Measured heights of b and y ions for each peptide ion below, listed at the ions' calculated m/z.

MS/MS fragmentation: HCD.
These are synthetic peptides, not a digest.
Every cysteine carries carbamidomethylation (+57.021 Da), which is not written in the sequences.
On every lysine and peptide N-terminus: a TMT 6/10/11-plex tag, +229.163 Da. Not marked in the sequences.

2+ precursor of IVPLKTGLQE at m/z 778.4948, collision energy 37
276.119 4 y2
343.254 95 b1
442.323 87 b2
505.362 10 b5^2+
539.375 4 b3
555.886 10 b6^2+
557.837 5 y8^2+
584.397 23 b7^2+
640.939 20 b8^2+
652.460 10 b4
704.968 18 b9^2+
904.530 21 y6
1009.717 3 b5
1017.614 6 y7
1114.667 100 y8
1213.735 33 y9

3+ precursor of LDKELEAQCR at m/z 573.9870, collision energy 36
175.119 44 y1
335.150 4 y2
343.254 15 b1
408.273 10 b3^2+
458.281 49 b2
463.208 7 y3
472.794 47 b4^2+
529.337 42 b5^2+
534.245 40 y4
593.858 100 b6^2+
629.376 58 b7^2+
631.840 87 y8^2+
663.288 16 y5
689.353 27 y9^2+
693.406 49 b8^2+
773.421 48 b9^2+
776.372 22 y6
905.415 12 y7

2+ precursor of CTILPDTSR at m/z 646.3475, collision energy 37
175.119 37 y1
262.151 6 y2
363.199 100 y3
390.201 26 b1
478.226 3 y4
491.249 33 b2
575.278 19 y5
604.333 59 b3
688.362 11 y6
717.417 65 b4
801.446 9 y7
902.494 18 y8
929.496 33 b6
1030.544 3 b7

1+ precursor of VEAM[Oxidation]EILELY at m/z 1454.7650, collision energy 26
329.239 7 b1
458.281 10 b2
529.318 11 b3
676.354 7 b4
805.396 28 b5
918.480 53 b6
1031.564 53 b7
1160.607 100 b8
1273.691 99 b9

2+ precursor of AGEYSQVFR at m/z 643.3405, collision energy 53
175.119 58 y1
301.207 24 b1
322.187 8 y2
358.229 27 b2
421.256 3 y3
487.271 100 b3
549.314 1 y4
636.346 2 y5
650.335 24 b4
737.367 10 b5
799.410 1 y6
865.425 1 b6

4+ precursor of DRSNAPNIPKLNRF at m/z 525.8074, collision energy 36
251.153 14 b2^2+
351.690 14 b4^2+
387.209 29 b5^2+
492.757 100 b7^2+
502.316 100 y6^2+
504.966 29 y11^3+
517.972 71 b10^3+
549.299 29 b8^2+
555.666 29 b11^3+
558.858 14 y7^2+
593.681 29 b12^3+
615.880 14 y8^2+
664.406 71 y9^2+

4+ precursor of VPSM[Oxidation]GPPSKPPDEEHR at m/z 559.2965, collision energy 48
175.119 28 y1
312.178 29 y2
329.239 100 b1
391.675 3 y6^2+
426.291 4 b2
440.201 3 y7^2+
441.220 7 y3
513.323 32 b3
570.263 23 y4
618.830 4 y8^2+
660.359 4 b4
662.346 5 y9^2+
685.290 5 y5
710.873 15 y10^2+
717.380 15 b5
759.399 3 y11^2+
782.343 10 y6
787.910 1 y12^2+
879.396 20 y7
1420.738 1 y10

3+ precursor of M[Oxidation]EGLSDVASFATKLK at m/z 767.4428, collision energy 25
376.276 53 y1
377.206 21 b1
423.812 12 y3^2+
474.336 24 y4^2+
489.360 45 y2
506.248 23 b2
509.855 22 y5^2+
563.270 5 b3
583.389 20 y6^2+
626.905 22 y7^2+
662.424 19 y8^2+
676.354 11 b4
711.958 100 y9^2+
812.987 23 y11^2+
846.618 15 y3
869.529 6 y12^2+
878.413 48 b6
898.040 51 y13^2+
906.484 36 b13^2+
947.665 25 y4
962.561 32 y14^2+
963.026 57 b14^2+
977.481 7 b7
1018.703 15 y5
1048.518 7 b8
1135.550 4 b9
1252.803 7 y7
1323.840 4 y8

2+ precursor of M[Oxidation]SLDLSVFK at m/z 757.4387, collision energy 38
376.276 100 y1
377.206 22 b1
464.238 12 b2
523.344 95 y2
577.322 6 b3
622.413 37 y3
692.349 27 b4
709.445 64 y4
805.433 7 b5
822.529 100 y5
892.465 10 b6
937.556 36 y6
1050.640 33 y7
1137.672 41 y8
1138.602 6 b8

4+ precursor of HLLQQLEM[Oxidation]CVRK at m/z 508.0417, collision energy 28
184.118 3 b1^2+
240.660 19 b2^2+
266.692 3 y2^2+
297.202 23 b3^2+
316.226 3 y3^2+
361.232 62 b4^2+
367.229 64 b1
376.276 8 y1
394.217 6 y7^3+
396.242 6 y4^2+
425.261 46 b5^2+
436.904 1 y8^3+
469.759 21 y5^2+
479.590 8 y9^3+
480.313 100 b2
481.803 8 b6^2+
517.285 1 y10^3+
534.281 71 y6^2+
546.324 3 b7^2+
590.823 79 y7^2+
593.397 64 b3
654.852 69 y8^2+
718.881 38 y9^2+
721.456 15 b4
775.423 3 y10^2+
849.514 4 b5